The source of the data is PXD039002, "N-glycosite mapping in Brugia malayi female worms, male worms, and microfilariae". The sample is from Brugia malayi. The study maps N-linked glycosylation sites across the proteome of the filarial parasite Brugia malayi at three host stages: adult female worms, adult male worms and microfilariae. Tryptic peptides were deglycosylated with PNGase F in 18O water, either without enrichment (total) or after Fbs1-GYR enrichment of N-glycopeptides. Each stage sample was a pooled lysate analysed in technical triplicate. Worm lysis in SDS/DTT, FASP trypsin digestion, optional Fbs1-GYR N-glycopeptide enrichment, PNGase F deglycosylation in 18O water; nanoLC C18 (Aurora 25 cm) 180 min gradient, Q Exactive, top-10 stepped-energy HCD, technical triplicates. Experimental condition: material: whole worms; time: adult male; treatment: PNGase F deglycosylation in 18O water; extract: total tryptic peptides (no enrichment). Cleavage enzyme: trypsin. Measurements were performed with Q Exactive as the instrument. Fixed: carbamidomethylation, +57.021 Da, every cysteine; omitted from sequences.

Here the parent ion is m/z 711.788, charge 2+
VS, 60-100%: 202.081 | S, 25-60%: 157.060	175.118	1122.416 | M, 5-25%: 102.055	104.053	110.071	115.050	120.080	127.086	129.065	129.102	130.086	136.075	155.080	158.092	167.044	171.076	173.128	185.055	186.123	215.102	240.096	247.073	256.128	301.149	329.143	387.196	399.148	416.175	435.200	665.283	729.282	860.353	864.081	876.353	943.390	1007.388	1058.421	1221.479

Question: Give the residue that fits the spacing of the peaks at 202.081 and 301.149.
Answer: Here the gap is 99.068, a match for valine (V) with its residue mass of 99.068.

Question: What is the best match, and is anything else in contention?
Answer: SNVDMFYDM[Oxidation]ER, strong or SNVDM[Oxidation]FYDMER, very weak

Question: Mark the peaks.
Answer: 102.06: immonium E, 104.05: immonium M, 120.08: immonium F, 136.08: immonium Y, 158.09: y1-NH3, 175.12: y1, 185.06: b2-NH3, 202.08: b2, 215.10: internal VD, 247.07: internal DM, 301.15: b3, 329.14: internal NVD, 387.20: y3-CH4SO, 399.15: b4-NH3, 416.18: b4, 665.28: y5-CH4SO, 729.28: y5, 876.35: y6, 943.39: y7-CH4SO, 1007.39: y7, 1058.42: y8-CH4SO, 1122.42: y8, 1221.48: y9

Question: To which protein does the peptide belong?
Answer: Bm5950, isoform a (Bm5950, A0A0J9XPZ5), residues 903 to 913.

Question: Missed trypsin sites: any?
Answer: It has none.